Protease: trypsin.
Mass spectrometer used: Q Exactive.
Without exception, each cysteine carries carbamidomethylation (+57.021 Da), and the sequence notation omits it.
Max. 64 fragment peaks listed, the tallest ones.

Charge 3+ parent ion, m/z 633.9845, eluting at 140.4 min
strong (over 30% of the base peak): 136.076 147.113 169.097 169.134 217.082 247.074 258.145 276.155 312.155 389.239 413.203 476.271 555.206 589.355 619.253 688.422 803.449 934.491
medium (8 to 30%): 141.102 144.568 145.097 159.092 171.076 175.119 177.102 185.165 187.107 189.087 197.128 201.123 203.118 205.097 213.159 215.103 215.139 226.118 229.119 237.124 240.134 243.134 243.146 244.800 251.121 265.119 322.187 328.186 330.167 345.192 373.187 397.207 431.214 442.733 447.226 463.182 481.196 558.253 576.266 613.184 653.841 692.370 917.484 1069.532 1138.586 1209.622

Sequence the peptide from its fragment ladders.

Precursor neutral mass is 1898.932 Da (m/z 633.9845, charge state 3+).

y series | from C-terminus | start H2O + H+ (19.018):
y1 147.113: +128.095 = K
y2 276.155: +129.042 = E
y3 389.239: +113.084 = L/I
y4 476.271: +87.032 = S
y5 589.355: +113.084 = L/I
y6 688.422: +99.067 = V
y7 803.449: +115.027 = D
y8 934.491: +131.042 = M
y10 1138.586: +204.095 = possibly F + G (order not shown)
y11 1209.622: +71.036 = A
From the end of the y ladder to the whole peptide (MH+): 690.32 = an unread stretch

b series | from N-terminus | start H+ (1.007):
b2 217.082: +216.075 = possibly D + T, or E + S (order not shown)
b3 330.167: +113.085 = L/I
b4 431.214: +101.047 = T

From b 431.214, y 1209.622 and the neutral mass: 260.11 = possibly L/I + M(+15.99), or P + Y (order not shown)

Result: {216.075}LT{260.11}A{204.095}MDVLSLEK, incomplete where a mass is shown. L stands for leucine or isoleucine, which have the same mass.

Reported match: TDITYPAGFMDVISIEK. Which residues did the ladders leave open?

- TD: calculated 216.075, observed 216.075
- YP: calculated 260.116, observed 260.11
- GF: calculated 204.090, observed 204.095
Calculated mass 1898.934 Da; observed 1898.932 Da.

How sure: secure
Explained peaks: y1 at 147.113; y2 at 276.155; y3 at 389.239; y4 at 476.271; y5 at 589.355; y6 at 688.422; y7 at 803.449; y8 at 934.491; y10 at 1138.586; y11 at 1209.622; y12++ at 653.841; b2 at 217.082; b3 at 330.167; b4 at 431.214; y2-H2O at 258.145; b3-H2O at 312.155; b4-H2O at 413.203; b5-H2O at 576.266; a2 at 189.087; int(PA-CO) at 141.102; int(PA) at 169.097; int(GF-CO) at 177.102; int(VI-CO) at 185.165; int(DV-CO) at 187.107; int(IT-H2O) at 197.128; int(IS) at 201.123; int(GF) at 205.097; int(VI) at 213.159; int(DV) at 215.103; int(IT) at 215.139; int(PAG) at 226.118; int(DI) at 229.119; int(TY-CO) at 237.124; int(IE) at 243.134; int(MD) at 247.074; int(TY) at 265.119; int(DVI) at 328.186; int(PAGF) at 373.187; int(PAGFMD) at 619.253; immonium Y at 136.076